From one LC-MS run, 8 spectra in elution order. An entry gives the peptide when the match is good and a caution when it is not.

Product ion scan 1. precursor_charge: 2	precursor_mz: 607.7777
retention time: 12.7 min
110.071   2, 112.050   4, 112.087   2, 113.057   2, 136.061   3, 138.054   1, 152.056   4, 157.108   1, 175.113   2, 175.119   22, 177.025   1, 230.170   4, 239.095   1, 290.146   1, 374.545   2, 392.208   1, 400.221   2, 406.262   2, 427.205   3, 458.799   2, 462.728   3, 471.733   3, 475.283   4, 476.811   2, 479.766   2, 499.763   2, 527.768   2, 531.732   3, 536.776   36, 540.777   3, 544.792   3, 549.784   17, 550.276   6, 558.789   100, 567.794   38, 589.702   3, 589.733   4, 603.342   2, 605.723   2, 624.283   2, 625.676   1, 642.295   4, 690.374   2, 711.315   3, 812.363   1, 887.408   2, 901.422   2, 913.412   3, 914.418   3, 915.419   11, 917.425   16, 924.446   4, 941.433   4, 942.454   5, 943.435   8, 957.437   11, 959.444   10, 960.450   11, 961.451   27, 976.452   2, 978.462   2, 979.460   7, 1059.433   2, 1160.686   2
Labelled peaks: y1 (175.119); y2 (290.146); y3 (427.205); y5 (642.295); b1 (406.262); y1-H2O (157.108); y5-H2O (624.283); y6-H3PO4 (711.315); b2-H3PO4 (475.283); b3-H3PO4 (603.342); b4-H3PO4 (690.374); b6-H3PO4 (942.454); b6-H3PO4²⁺ (471.733); precursor-H3PO4²⁺ (558.789); imm. H (110.071); imm. R-NH3 (112.087)
Top hit: [TMTpro]-TS[Phospho]QSHDR - 0.90; or [TMTpro]-TSQS[Phospho]HDR - 0.10
Same sequence; the site is what is uncertain.
Protein's organism: Mus musculus

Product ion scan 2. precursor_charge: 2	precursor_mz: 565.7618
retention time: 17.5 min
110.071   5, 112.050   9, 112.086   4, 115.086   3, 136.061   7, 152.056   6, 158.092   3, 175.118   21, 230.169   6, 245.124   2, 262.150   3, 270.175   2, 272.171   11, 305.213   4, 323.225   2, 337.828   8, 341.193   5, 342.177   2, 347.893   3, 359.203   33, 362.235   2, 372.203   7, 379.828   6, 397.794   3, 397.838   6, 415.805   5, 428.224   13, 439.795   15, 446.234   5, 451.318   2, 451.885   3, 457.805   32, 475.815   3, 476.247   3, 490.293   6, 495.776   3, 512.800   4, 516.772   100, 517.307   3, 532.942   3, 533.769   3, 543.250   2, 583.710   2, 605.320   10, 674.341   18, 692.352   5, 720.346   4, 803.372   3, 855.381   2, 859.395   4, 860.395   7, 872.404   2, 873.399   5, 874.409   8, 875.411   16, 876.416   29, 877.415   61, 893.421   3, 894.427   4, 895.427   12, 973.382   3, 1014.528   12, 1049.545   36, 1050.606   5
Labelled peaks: y1 (175.118); y2 (262.150); y3 (359.203); b1 (362.235); b2 (490.293); b3 (605.320); y1-NH3 (158.092); y2-NH3 (245.124); y3-H2O (341.193); y3-NH3 (342.177); y4-H3PO4 (428.224); y5-H3PO4 (543.250); b4-H3PO4 (674.341); precursor-H3PO4²⁺ (516.772); imm. R-NH3 (112.086); cleaved tag (305.213)
Top hit: [TMTpro]-GQDS[Phospho]PSR - 0.99
Protein's organism: Mus musculus

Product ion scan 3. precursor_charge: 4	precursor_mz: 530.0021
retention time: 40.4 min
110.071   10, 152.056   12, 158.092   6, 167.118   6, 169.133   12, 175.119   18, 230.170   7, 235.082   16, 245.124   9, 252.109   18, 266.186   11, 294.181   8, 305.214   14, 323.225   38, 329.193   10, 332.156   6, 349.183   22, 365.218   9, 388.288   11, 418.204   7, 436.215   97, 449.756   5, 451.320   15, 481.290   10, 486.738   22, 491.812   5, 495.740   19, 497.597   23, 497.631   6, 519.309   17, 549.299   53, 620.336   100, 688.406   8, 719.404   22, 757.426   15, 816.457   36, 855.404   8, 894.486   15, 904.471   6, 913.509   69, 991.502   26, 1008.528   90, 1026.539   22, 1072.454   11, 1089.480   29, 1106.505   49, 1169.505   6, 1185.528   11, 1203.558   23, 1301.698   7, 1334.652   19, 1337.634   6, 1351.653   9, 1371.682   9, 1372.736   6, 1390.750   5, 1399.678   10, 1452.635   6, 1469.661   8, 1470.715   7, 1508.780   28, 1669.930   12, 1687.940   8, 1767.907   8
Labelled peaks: y1 (175.119); y3 (349.183); y4 (436.215); y5 (549.299); y6 (620.336); y7 (719.404); y8 (816.457); y9 (913.509); y1-NH3 (158.092); y2-NH3 (245.124); y3-NH3 (332.156); y4-H2O (418.204); b7-H3PO4 (1106.505); b8-H3PO4 (1203.558); b10-H3PO4 (1399.678); b11-H3PO4 (1470.715); internal PPV (294.181); internal PPVA (365.218); imm. H (110.071); cleaved tag (305.214)
Top hit: [TMTpro]-NHS[Phospho]GSRT[Phospho]PPVALSSSR - 0.45; or [TMTpro]-NHSGS[Phospho]RT[Phospho]PPVALSSSR - 0.30; or [TMTpro]-NHS[Phospho]GS[Phospho]RTPPVALSSSR - 0.25
Same sequence; the site is what is uncertain.
Protein's organism: Mus musculus

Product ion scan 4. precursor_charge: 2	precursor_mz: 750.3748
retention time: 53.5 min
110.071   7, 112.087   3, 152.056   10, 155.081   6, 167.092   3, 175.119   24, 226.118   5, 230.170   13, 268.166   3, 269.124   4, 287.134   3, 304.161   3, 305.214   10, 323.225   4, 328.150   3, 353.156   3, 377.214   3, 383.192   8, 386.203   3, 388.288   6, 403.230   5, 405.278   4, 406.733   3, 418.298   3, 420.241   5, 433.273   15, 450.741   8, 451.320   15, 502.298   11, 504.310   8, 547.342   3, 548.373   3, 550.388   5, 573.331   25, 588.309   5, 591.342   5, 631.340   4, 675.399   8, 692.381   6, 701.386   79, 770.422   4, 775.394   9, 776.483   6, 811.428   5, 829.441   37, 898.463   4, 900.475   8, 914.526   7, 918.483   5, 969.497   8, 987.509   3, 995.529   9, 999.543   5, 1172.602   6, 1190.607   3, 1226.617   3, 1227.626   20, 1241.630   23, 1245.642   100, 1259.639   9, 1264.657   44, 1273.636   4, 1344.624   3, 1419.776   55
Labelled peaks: y1 (175.119); y2 (304.161); y3 (403.230); y4 (502.298); y5 (631.340); y7 (829.441); b1 (433.273); b2 (504.310); y2-NH3 (287.134); y3-NH3 (386.203); y7-H2O (811.428); y8-H3PO4 (898.463); y9-H3PO4 (969.497); b3-H3PO4 (573.331); b6-H3PO4 (900.475); b7-H3PO4 (999.543); a1 (405.278); precursor-H3PO4²⁺ (701.386); internal PTE (328.150); imm. R-NH3 (112.087); cleaved tag (305.214)
Top hit: [TMTpro]-QAS[Phospho]PTEVVER - 0.98
Protein's organism: Mus musculus

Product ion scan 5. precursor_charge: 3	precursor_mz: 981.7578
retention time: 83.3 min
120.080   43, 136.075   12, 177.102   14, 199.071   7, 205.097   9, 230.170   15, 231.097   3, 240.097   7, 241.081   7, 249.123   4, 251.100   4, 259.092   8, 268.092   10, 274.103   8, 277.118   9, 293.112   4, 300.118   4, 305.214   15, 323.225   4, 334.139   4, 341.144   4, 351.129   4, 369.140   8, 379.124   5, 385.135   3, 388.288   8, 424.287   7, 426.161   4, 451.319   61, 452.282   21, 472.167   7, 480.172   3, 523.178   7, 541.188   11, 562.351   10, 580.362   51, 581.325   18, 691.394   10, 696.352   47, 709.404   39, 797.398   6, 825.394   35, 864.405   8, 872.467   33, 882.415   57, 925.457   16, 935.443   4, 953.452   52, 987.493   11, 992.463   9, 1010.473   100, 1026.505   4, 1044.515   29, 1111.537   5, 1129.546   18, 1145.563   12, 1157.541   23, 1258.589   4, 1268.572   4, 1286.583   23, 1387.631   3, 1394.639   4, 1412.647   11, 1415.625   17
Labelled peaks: y1 (451.319); y2 (580.362); y3 (709.404); y4 (872.467); y5 (987.493); y6 (1044.515); y7 (1145.563); b1 (452.282); b2 (581.325); b3 (696.352); b4 (825.394); b5 (882.415); b6 (953.452); b7 (1010.473); b8 (1157.541); b9 (1286.583); b10 (1415.625); y2-H2O (562.351); y3-H2O (691.394); y6-H2O (1026.505); b5-H2O (864.405); b6-H2O (935.443); b7-H2O (992.463); b9-H2O (1268.572); a1 (424.287); a4 (797.398); a6 (925.457); a8 (1129.546); a9 (1258.589); a10 (1387.631); internal GF-CO (177.102); internal GF (205.097); internal ET (231.097); internal EE-H2O (241.081); internal FE-CO (249.123); internal EE (259.092); internal TGD (274.103); internal FE (277.118); internal YE (293.112); internal GFE (334.139); imm. F (120.080); imm. Y (136.075); cleaved tag (305.214)
Top hit: [TMTpro]-FEDEGAGFEESS[Phospho]ETGDYEEK[TMTpro] - 0.55; or [TMTpro]-FEDEGAGFEES[Phospho]SETGDYEEK[TMTpro] - 0.45
Same sequence; the site is what is uncertain.
Protein's organism: Mus musculus

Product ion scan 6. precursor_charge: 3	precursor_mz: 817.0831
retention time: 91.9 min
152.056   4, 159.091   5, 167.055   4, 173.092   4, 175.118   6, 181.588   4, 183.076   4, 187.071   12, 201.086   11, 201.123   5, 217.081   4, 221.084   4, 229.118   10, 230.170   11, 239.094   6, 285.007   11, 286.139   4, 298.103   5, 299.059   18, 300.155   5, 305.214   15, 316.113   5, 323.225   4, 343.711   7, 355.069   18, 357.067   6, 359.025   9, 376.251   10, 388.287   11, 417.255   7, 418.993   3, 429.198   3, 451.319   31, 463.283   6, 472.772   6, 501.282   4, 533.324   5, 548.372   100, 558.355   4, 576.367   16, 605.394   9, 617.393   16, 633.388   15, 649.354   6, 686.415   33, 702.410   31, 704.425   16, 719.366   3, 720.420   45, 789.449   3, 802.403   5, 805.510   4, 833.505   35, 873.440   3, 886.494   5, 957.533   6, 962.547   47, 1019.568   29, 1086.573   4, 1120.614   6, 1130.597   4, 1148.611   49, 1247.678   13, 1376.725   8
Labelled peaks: y1 (451.319); y2 (548.372); y4 (802.403); y5 (873.440); b1 (376.251); b2 (463.283); b3 (576.367); b4 (633.388); b5 (720.420); b6 (833.505); b7 (962.547); b8 (1019.568); b9 (1148.611); b10 (1247.678); b11 (1376.725); y3-H3PO4 (617.393); y4-H3PO4 (704.425); b3-H2O (558.355); b5-H2O (702.410); b9-H2O (1130.597); a4 (605.394); a6 (805.510); a9 (1120.614); internal EA-CO (173.092); internal EA-H2O (183.076); internal EG (187.071); internal EA (201.086); internal SL (201.123); internal EV (229.118); internal GEV (286.139); internal EGE-H2O (298.103); internal LEG (300.155); internal EGE (316.113); internal LEGE (429.198); cleaved tag (305.214)
Top hit: [TMTpro]-ASLGSLEGEVEAEASS[Phospho]PK[TMTpro] - 0.95
Protein's organism: Mus musculus

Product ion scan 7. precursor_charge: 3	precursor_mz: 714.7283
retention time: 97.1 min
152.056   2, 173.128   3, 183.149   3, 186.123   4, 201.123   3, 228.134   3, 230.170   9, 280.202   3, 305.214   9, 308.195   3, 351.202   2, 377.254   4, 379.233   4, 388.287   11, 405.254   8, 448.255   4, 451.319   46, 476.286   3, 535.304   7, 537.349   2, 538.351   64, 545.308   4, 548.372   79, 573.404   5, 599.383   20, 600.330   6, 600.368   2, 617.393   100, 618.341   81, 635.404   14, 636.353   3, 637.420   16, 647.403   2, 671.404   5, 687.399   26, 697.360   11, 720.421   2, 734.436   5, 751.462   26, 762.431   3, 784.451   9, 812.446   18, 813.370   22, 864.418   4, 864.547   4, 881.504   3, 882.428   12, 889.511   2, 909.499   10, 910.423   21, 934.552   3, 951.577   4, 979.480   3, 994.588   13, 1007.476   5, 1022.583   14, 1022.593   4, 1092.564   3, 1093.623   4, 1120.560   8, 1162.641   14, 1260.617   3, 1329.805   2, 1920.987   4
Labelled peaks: y1 (451.319); y2 (538.351); y3 (637.420); y4 (751.462); y5 (864.547); y6 (951.577); y10 (1329.805); b2 (535.304); b4 (813.370); b5 (910.423); b6 (1007.476); b7 (1120.560); y4-NH3 (734.436); y6-NH3 (934.552); b3-H3PO4 (618.341); b5-H3PO4 (812.446); b6-H3PO4 (909.499); b7-H3PO4 (1022.583); b8-H3PO4 (1093.623); b9-H2O (1260.617); a5 (882.428); a6 (979.480); a7 (1092.564); internal SL-CO (173.128); internal SL (201.123); internal LN (228.134); internal PPL (308.195); internal PPLA (379.233); internal PPPLA (476.286); cleaved tag (305.214)
Top hit: [TMTpro]-TET[Phospho]PPPLASLNVSK[TMTpro] - 0.99
Protein's organism: Mus musculus

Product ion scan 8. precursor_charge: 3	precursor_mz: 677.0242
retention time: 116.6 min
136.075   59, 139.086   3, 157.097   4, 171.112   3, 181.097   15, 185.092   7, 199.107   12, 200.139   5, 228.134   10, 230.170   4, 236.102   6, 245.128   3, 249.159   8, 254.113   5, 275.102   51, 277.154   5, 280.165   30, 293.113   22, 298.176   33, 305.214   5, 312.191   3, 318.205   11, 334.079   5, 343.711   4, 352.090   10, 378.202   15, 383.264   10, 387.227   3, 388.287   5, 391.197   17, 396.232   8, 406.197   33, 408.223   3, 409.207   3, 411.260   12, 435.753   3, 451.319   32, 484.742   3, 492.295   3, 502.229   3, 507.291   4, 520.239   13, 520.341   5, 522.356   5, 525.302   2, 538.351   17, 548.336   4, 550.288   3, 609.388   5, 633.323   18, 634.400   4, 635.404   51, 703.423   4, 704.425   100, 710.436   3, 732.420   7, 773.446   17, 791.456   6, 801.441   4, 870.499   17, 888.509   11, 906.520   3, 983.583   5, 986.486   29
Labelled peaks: y1 (451.319); y2 (538.351); y3 (635.404); y3²⁺ (318.205); y6 (986.486); y7²⁺ (550.288); b2 (293.113); b3 (406.197); b4 (520.239); b5 (633.323); y2-H2O (520.341); y4-H3PO4 (704.425); y5-H3PO4 (791.456); y5-H3PO4²⁺ (396.232); y6-H3PO4 (888.509); y6-H2O²⁺ (484.742); b2-H2O (275.102); b4-H2O (502.229); a3 (378.202); internal PS-CO (157.097); internal PT-CO (171.112); internal PT-H2O (181.097); internal PS (185.092); internal PT (199.107); internal IN-CO (200.139); internal IN (228.134); internal YI-CO (249.159); internal YI (277.154); internal PTV-H2O (280.165); internal PTV (298.176); internal LPT (312.191); internal PSS[Phospho]-H2O (334.079); internal PSS[Phospho] (352.090); internal YIN (391.197); internal LPTV (411.260); imm. Y (136.075); cleaved tag (305.214)
Top hit: [Acetyl]-SYINLPTVLPSS[Phospho]PSK[TMTpro] - 0.95; or [Acetyl]-SYINLPTVLPS[Phospho]SPSK[TMTpro] - 0.05
Same sequence; the site is what is uncertain.
Protein's organism: Mus musculus

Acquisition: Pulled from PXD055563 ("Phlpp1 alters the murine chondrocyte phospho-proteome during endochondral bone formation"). organism=Mus musculus. The study asks whether the phosphatases Phlpp1 and Phlpp2 regulate endochondral ossification and how their loss changes chondrocyte signaling. Chondrocytes from wild type, Phlpp1-/-, Phlpp2-/- and Phlpp1/2 double knockout mice were profiled by TMTpro-multiplexed total and phospho-proteomics, alongside transcriptomics. Recorded for this sample: material: chondrocytes; extract: phosphopeptide enriched (Fe-NTA); fraction: 03. Peptides were generated by digestion with trypsin. Measurements were performed with Orbitrap Fusion Lumos as the instrument.